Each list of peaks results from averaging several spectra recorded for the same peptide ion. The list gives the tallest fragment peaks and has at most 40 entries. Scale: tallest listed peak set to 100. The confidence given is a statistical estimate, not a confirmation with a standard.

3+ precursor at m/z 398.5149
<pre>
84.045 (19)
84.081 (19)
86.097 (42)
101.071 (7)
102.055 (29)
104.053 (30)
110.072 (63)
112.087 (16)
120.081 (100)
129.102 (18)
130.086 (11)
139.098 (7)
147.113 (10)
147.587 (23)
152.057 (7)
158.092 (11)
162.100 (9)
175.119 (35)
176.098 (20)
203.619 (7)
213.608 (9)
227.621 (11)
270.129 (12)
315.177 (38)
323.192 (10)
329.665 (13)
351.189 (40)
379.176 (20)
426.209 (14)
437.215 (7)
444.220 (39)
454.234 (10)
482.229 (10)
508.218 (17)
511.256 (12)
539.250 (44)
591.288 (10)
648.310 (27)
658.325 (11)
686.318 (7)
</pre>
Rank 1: RHGMGFEGM(+15.99)R - 0.99
Modifications: oxidation on M9
Formula: C48H76N18O14S2
Bonds covered: 7 of 9
Source protein: NADP-specific glutamate dehydrogenase (gdhA, P00370)
Residues: 225-234
Order not shown by the fragments: R1-H2, G8-M9
Marked peaks:
* 84.045 = imm. E-18
* 102.055 = imm. E
* 104.053 = imm. M
* 110.072 = imm. H
* 112.087 = imm. R-17
* 120.081 = imm. F
* 147.587 = b2^2+
* 158.092 = y1-17
* 175.119 = y1
* 176.098 = b3^2+
* 270.129 = b5^2+
* 315.177 = y3-64
* 323.192 = a3
* 351.189 = b3
* 379.176 = y3
* 444.220 = y4-64
* 454.234 = a4
* 482.229 = b4
* 508.218 = y4
* 511.256 = a5
* 539.250 = b5
* 591.288 = y5-64
* 648.310 = y6-64
* 658.325 = a6
* 686.318 = b6

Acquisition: The sample was obtained from Escherichia coli. The spectra were recorded with HCD fragmentation.